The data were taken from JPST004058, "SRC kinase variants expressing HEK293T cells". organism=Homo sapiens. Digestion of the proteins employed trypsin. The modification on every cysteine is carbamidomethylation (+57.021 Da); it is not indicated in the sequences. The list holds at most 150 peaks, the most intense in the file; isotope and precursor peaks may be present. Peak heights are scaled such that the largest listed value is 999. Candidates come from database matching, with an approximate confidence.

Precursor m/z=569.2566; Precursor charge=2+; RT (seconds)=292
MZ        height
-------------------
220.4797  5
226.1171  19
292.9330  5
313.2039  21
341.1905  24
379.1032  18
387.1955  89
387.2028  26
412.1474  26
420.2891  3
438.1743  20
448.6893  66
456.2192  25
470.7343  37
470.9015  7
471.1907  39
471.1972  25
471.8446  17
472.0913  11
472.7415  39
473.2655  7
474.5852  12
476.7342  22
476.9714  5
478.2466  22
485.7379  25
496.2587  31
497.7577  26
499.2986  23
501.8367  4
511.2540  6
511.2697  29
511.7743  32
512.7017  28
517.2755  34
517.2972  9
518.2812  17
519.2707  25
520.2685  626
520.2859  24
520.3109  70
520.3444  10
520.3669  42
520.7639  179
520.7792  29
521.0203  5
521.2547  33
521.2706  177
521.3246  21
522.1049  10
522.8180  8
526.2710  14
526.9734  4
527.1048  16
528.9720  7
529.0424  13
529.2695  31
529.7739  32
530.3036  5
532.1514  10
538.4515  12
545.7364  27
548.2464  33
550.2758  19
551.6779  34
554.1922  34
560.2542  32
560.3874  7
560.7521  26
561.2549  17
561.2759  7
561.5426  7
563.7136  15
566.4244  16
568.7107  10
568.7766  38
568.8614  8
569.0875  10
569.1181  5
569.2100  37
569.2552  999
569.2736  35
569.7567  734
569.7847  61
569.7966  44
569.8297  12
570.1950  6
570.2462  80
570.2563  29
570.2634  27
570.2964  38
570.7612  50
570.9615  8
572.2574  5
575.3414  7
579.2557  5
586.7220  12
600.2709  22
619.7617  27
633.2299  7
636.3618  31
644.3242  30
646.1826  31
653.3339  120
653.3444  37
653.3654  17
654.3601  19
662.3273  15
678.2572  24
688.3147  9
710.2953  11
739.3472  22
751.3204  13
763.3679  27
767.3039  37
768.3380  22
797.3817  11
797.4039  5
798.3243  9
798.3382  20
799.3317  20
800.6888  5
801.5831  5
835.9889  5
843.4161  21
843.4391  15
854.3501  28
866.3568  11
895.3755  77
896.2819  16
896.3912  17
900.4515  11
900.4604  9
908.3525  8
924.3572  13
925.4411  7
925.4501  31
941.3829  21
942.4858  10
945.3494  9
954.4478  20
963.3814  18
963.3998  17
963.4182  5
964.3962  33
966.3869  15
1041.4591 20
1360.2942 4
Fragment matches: 387.1955: y3; 456.2192: y4-H3PO4; 471.1972: y8(2+); 520.2685: p-H3PO4(2+); 554.1922: y4; 560.2542: p-H2O(2+); 560.7521: p-H2O(2+) iso1; 561.2549: p-H2O(2+) iso2; 569.2552: p(2+); 569.7567: p(2+) iso1; 653.3339: b7-H3PO4; 710.2953: y5; 751.3204: b7; 843.4161: y8-H3PO4; 854.3501: y7; 924.3572: y8-NH3; 941.3829: y8; 942.4858: y9-H3PO4; 963.3998: b9
Interpretation: PVSGSRS[Phospho]PDR
Probability: 0.98
Modified residues: phosphorylation on S7
Precursor mass error: +1.0 ppm
Share of listed intensity explained: 49%
Source protein: NF-kappa-B-activating protein (NKAP, Q8N5F7)
Protein positions: 3-12
Peptide ends: one end was not made by the enzyme